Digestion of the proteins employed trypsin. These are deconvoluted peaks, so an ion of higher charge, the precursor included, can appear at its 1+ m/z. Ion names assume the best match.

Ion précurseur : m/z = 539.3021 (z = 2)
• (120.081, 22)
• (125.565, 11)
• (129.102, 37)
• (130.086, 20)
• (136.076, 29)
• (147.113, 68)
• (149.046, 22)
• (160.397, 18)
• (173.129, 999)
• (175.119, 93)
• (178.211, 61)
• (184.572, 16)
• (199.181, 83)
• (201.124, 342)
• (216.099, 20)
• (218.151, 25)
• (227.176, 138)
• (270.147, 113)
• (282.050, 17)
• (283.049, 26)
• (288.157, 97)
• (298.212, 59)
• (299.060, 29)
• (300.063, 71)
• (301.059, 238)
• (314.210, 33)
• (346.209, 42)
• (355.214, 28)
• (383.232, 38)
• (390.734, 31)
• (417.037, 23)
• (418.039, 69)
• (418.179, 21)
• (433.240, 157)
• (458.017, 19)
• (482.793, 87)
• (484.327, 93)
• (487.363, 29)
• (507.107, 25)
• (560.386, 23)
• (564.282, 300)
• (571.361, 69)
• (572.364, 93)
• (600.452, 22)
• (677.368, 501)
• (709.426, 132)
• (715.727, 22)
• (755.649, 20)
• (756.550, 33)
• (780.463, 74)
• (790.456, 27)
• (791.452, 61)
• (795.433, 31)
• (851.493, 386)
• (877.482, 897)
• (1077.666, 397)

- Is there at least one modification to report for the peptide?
  No, there is none to report.

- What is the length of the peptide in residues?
  Residues: 10.

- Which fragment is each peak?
  147.113 (y1 +K) | 218.151 (y2 +A) | 346.209 (y3 +Q) | 433.240 (y4 +S) | 564.282 (y5 +M) | 677.368 (y6 +I) | 790.456 (y7 +I) | 877.482 (y8 +S) | 201.124 (b2 +SI) | 288.157 (b3 +S) | 129.102 (y1-H2O) | 130.086 (y1-NH3) | 270.147 (b3-H2O) | 383.232 (b4-H2O) | 173.129 (a2) | 199.181 (internal-II-CO) | 216.099 (internal-SQ) | 227.176 (internal-II) | 314.210 (internal-ISI) | 418.179 (internal-MSQA)

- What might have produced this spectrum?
  SISIIMSQAK
Match probability: 99%
Also possible: none in contention

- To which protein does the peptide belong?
  Pre-mRNA cleavage complex 2 protein Pcf11 isoform X1 (LOC118270924, A0A9R0D747, Spodoptera frugiperda), residues 710 to 719 (not unique: other genes encoding it, 2).

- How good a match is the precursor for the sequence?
  Expected m/z 539.3023; deviation -0.3 ppm.

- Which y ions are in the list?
  y1, y2, y3, y4, y5, y6, y7 and y8.

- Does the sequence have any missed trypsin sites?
  Missed cleavages: none.